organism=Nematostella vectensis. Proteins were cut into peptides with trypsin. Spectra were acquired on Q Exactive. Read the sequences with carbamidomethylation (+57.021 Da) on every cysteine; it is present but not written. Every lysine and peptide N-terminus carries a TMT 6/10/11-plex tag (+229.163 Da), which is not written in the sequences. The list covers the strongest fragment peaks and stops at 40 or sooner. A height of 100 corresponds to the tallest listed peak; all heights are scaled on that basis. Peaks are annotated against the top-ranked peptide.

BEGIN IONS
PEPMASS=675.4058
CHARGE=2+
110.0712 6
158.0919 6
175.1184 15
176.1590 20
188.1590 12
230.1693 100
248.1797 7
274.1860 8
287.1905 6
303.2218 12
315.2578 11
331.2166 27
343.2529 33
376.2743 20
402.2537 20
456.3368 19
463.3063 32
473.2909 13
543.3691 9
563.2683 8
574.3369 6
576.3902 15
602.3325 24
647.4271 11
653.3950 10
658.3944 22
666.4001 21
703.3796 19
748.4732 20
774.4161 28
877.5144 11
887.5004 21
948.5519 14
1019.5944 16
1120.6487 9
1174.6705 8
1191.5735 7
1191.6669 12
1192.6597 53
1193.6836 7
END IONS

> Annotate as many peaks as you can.
376.27,y1 +K
463.31,y2 +S
576.39,y3 +I
647.43,y4 +A
748.47,y5 +T
877.51,y6 +E
948.55,y7 +A
1019.59,y8 +A
331.22,b1 +T
402.25,b2 +A
473.29,b3 +A
602.33,b4 +E
703.38,b5 +T
774.42,b6 +A
887.50,b7 +I
303.22,a1
574.34,a4
666.40,p-H2O^2
230.17,tag ion

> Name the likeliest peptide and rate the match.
{"TAAETAISK": 0.99}

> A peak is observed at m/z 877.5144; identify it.
The peak at m/z 877.5144 comes from y6, that is, the last 6 residues (ETAISK), charge 1+.

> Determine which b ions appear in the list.
b1, b2, b3, b4, b5, b6 and b7.

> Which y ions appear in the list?
y1, y2, y3, y4, y5, y6, y7 and y8.

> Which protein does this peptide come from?
Laminin subunit beta-1 (NEMVEDRAFT_v1g187372, A7S9X8), residues 1449 to 1457.